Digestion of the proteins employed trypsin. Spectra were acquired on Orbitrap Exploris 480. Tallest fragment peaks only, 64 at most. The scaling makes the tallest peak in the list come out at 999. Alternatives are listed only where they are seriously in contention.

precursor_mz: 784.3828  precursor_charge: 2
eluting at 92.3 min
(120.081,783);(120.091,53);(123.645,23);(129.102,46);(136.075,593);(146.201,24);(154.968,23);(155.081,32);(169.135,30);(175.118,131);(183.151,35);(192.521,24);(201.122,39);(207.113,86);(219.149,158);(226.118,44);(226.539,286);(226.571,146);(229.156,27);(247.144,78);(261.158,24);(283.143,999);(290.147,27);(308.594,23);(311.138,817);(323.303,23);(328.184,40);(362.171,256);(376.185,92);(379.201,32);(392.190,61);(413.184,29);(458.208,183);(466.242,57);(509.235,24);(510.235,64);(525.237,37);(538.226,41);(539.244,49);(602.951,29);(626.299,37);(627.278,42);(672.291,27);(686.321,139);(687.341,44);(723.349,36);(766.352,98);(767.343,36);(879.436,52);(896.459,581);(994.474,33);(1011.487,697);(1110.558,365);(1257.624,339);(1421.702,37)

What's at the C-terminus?
Arginine [R].

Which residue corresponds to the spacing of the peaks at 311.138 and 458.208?
Measured gap 147.070 versus residue mass 147.068: a match to phenylalanine (F).

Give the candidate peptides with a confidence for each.
FYFVDLPGYGYAR
Chance of being right: 99%

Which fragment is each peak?
a2 283.14 | b2 311.14 | immonium F 120.08 | y9 1011.49 | immonium Y 136.08 | y8 896.46 | y10 1110.56 | y11 1257.62 | internal-FVD 362.17 | b3 458.21 | internal-FV-CO 219.15 | y6 686.32 | y1 175.12 | y7-NH3 766.35 | internal-FV 247.14 | y7^2+ 392.19 | y4 466.24 | y8-NH3 879.44 | internal-PGYGY 538.23 | internal-VDL 328.18 | y9-NH3 994.47 | internal-PG 155.08 | b5 672.29

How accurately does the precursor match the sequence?
With a calculated m/z of 784.3826, the error comes to +0.2 ppm.

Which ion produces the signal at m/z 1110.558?
The peak at m/z 1110.558 is assigned to y10, which represents the last 10 residues (VDLPGYGYAR), charge 1+.

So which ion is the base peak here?
For m/z 283.143, the assignment is a2: the first 2 residues (FY), charge 1+, minus CO.

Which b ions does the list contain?
b2, b3 and b5.